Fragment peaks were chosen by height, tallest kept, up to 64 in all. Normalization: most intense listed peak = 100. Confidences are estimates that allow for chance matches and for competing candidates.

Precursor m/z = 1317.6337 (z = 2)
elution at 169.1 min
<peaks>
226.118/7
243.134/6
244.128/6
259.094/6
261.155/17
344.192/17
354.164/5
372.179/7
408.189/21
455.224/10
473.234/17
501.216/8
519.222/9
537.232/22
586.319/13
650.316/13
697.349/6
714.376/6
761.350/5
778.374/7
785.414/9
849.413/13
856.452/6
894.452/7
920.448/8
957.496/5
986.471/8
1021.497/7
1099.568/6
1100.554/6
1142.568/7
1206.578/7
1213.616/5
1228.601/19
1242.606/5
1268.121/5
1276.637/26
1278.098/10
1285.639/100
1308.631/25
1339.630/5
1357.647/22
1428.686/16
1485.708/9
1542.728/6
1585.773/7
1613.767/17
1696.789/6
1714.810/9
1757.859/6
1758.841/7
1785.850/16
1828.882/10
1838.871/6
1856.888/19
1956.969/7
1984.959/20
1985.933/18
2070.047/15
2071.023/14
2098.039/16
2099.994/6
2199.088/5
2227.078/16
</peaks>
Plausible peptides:
1) ELEEISERLEEAGGATAAQIEM[Oxidation]NK (99%)
PTMs: oxidation on M22; Chemical formula: C108H180N30O44S; Calculated mass: 2633.2490 Da; Error: +1.4 ppm; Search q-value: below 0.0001; Measured neutral mass: 2633.253 Da; Order taken from the database: E1-L2, I5-R8, N23-K24
Fragment ions:
b2	243.134
y2-NH3	244.128
internal EE	259.094
y2	261.155
y3-CH4SO	344.192
b3-H2O	354.164
b3	372.179
y3	408.189
y4-CH4SO	473.234
b4	501.216
y4-H2O	519.222
y4	537.232
y5-CH4SO	586.319
y5	650.316
y6-CH4SO	714.376
y6-NH3	761.350
y6	778.374
y7-CH4SO	785.414
y7	849.413
y8-CH4SO	856.452
y8	920.448
y9-CH4SO	957.496
b8	986.471
y9	1021.497
b9	1099.568
y12	1206.578
y13-CH4SO	1213.616
b10	1228.601
parent-CH4SO(2+)	1285.639
parent-H2O(2+)	1308.631
b11-H2O	1339.630
b11	1357.647
b12	1428.686
b13	1485.708
b14	1542.728
a15	1585.773
b15	1613.767
b16-H2O	1696.789
b16	1714.810
a17	1757.859
b17	1785.850
a18	1828.882
b18-H2O	1838.871
b18	1856.888
y19-CH4SO	1956.969
b19	1984.959
a20	2070.047
b20	2098.039
a21	2199.088
b21	2227.078

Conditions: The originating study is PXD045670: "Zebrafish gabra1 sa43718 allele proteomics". Organism of origin: Danio rerio. Experimental condition: material: whole brain homogenate. Cleaved with trypsin. Acquisition was done on Q Exactive.